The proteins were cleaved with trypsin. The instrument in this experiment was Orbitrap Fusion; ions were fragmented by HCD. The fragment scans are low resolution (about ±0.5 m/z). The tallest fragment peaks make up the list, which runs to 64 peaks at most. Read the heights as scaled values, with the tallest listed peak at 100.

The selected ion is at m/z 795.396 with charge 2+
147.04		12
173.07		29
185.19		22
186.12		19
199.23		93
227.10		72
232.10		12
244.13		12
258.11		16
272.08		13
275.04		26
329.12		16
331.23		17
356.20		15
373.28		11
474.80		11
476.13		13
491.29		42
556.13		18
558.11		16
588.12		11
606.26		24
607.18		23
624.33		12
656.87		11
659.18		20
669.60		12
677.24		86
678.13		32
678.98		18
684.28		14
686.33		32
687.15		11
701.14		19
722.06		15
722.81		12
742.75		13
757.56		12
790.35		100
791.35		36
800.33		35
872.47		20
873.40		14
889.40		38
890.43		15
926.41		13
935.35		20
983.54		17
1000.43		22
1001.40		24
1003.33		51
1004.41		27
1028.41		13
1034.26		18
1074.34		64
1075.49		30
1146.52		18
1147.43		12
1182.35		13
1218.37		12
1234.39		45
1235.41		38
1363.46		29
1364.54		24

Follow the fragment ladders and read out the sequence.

The neutral mass of the precursor (m/z 795.396, 2+) is 1588.777 Da.

Beginning at water plus a proton (19.018), read the y ions from the C-terminus:
y1 147.04: +128.02 = K/Q
y2 275.04: +128.00 = K/Q
y4 491.29: +216.25 = perhaps D + T, or E + S (order unknown)
y5 606.26: +114.97 = D
y6 677.24: +70.98 = A
y7 790.35: +113.11 = L/I
y8 889.40: +99.05 = V
y9 1003.33: +113.93 = N
y10 1074.34: +71.01 = A
y11 1234.39: +160.05 = C(+57.02)
y12 1363.46: +129.07 = E
Going from the last y ion to the whole peptide (MH+): 226.32 = perhaps E + P, or L/I + L/I (order unknown)

The b series is read from the N-terminus and starts from a proton (1.007):
b2 227.10: +226.09 = perhaps E + P, or L/I + L/I (order unknown)
b3 356.20: +129.10 = E
b 701.14: +344.94 = a stretch of undetermined residues
b 800.33: +99.19 = V

What the steps support is <226.09>EC[+57.0215]ANVLAD<216.25>(K/Q)(K/Q); they leave the rest open. Mass does not tell L from I, so L stands for either.

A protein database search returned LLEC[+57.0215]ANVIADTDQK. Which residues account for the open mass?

LL accounts for the 226.09 gap (calc. 226.168).
TD accounts for the 216.25 gap (calc. 216.075).
The peptide's calculated mass is 1588.777 Da.

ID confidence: very high
Peak labels:
147.04 → y1+
275.04 → y2+
491.29 → y4+
606.26 → y5+
677.24 → y6+
790.35 → y7+
889.40 → y8+
1003.33 → y9+
1074.34 → y10+
1234.39 → y11+
1363.46 → y12+
227.10 → b2+
356.20 → b3+
701.14 → b6+
800.33 → b7+
258.11 → y2-NH3+
588.12 → y5-H2O+
659.18 → y6-H2O+
872.47 → y8-NH3+
684.28 → b6-NH3+
199.23 → a2+
678.13 → y6+ iso1
791.35 → y7+ iso1
890.43 → y8+ iso1
1004.41 → y9+ iso1
1075.49 → y10+ iso1
1235.41 → y11+ iso1
1364.54 → y12+ iso1